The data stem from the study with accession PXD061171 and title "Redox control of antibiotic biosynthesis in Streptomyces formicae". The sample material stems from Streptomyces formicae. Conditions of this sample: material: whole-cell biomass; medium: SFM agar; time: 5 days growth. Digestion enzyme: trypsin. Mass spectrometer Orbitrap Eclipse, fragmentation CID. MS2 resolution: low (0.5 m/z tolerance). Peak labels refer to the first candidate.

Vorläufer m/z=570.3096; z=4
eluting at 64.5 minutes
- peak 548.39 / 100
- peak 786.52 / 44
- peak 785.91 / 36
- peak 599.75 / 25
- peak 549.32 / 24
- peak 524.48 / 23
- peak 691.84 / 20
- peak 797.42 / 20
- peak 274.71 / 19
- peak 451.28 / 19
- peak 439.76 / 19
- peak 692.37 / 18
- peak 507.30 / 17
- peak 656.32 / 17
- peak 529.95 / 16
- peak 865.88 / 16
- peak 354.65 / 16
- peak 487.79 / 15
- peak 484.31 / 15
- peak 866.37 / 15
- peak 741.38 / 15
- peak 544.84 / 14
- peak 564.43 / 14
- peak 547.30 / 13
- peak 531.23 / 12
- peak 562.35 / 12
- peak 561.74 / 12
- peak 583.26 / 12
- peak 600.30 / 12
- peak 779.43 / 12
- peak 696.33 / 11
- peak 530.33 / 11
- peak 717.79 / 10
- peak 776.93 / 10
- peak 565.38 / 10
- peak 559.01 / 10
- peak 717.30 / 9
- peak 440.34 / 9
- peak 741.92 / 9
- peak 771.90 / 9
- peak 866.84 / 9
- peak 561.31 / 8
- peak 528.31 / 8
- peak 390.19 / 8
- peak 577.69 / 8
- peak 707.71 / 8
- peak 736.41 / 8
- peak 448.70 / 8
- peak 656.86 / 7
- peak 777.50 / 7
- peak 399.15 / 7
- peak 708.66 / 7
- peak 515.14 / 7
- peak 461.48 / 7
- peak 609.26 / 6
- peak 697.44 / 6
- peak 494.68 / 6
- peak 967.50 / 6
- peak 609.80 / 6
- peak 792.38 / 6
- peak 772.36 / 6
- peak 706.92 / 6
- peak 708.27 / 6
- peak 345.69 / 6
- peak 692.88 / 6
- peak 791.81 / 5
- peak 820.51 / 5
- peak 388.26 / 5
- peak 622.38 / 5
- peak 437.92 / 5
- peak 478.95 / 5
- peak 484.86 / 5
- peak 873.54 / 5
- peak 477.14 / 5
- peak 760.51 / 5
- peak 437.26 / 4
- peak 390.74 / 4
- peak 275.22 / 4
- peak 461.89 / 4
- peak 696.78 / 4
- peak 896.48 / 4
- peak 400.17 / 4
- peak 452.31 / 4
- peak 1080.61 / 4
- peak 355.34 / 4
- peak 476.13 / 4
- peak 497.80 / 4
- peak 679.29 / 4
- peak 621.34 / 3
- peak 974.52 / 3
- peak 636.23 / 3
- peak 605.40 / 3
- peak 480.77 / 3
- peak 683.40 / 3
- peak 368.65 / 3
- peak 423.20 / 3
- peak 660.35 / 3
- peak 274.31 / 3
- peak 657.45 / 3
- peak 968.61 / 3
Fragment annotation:
451.28: y1 +K[+304.2071]
548.39: y2 +P
274.71: y2(2+)
599.75: y7(2+)
656.32: y8(2+) +L
691.84: y9(2+) +A
741.38: y10(2+) +V
583.26: b2 +[+304.2071]-YD
696.33: b3 +I
797.42: b4 +T
896.48: b5 +V
967.50: b6 +A
1080.61: b7 +L
717.79: b10(2+) +HTD
785.91: b11(2+) +H
524.48: b11(3+)
865.88: b12(2+) +C[+57.0215]
530.33: y2-H2O
779.43: b4-H2O
776.93: b11-H2O(2+)
440.34: a1
531.23: y6(2+) or y2-NH3
452.31: y1 M+1
549.32: y2 M+1
968.61: b6 M+1
Proposed peptide: [+304.2071]-YDITVALHTDHC[+57.0215]PK[+304.2071]
Confidence: high
Elemental formula: C89[13C]14H162N22[15N]4O29S; Calculated mass: 2277.2073 Da; Error: +0.9 ppm; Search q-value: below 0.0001; Measured neutral mass: 2277.209 Da; Order not fixed by the main ion series: Y1-D2, H8-D10